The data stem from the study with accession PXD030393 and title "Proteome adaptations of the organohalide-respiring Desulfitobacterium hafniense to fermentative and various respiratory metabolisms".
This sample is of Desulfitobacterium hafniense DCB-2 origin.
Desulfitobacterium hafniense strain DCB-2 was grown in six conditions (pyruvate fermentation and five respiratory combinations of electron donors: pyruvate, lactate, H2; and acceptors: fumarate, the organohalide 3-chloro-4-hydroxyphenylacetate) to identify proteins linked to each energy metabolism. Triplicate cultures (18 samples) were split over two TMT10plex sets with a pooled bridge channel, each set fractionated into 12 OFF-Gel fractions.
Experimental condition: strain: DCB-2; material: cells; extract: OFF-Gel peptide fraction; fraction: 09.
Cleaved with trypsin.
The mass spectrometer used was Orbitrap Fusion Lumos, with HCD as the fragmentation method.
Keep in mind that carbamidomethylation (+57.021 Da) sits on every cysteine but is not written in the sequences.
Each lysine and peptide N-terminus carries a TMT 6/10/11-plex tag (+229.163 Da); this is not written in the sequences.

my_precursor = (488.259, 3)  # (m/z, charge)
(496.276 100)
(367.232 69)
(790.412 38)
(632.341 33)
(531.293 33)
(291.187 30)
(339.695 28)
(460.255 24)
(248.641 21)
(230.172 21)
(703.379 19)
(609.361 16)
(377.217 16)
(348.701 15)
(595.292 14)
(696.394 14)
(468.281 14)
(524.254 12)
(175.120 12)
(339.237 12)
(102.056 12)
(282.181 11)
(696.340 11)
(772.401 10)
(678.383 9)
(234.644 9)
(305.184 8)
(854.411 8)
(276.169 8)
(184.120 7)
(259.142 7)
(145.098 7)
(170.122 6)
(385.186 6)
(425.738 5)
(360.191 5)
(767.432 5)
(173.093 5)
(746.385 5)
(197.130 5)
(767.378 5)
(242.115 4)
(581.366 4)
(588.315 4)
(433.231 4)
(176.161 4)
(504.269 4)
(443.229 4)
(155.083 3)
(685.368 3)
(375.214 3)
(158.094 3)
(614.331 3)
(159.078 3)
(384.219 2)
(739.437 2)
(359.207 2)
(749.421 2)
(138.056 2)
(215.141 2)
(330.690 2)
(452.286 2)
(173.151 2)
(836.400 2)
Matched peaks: y1 +R 175.12; y2 +T 276.17; y3 +T 377.22; y4 +M[Oxidation] 524.25; y5 +A 595.29; y6 +T 696.34; y7 +A 767.38; y8 +S 854.41; b1 +H 367.23; b1 2+ 184.12; b2 +E 496.28; b2 2+ 248.64; b3 +I 609.36; b3 2+ 305.18; b4 +S 696.39; b4 2+ 348.70; b5 +A 767.43; b5 2+ 384.22; y1-NH3 158.09; y2-NH3 259.14; y3-H2O 359.21; y3-NH3 360.19; y4-CH4SO 460.26; y5-CH4SO 531.29; y6-CH4SO 632.34; y7-CH4SO 703.38; y8-CH4SO 790.41; y8-H2O 836.40; b4-H2O 678.38; b4-H2O 2+ 339.70; b5-H2O 749.42; b5-H2O 2+ 375.21; b6-H2O 2+ 425.74; a1 339.24; a2 468.28; a3 581.37; a5 739.44; AT-CO internal 145.10; AT-H2O internal 155.08; SA internal 159.08; AT internal 173.09; E immonium 102.06; intact tag 230.17
Call: HEISATAM[Oxidation]TTR
Reliability: very strong, 99%
Share of listed intensity explained: 84%
Bond coverage: 10 of 10
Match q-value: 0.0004
Protein's organism: Desulfitobacterium hafniense
Order not shown by the fragments: none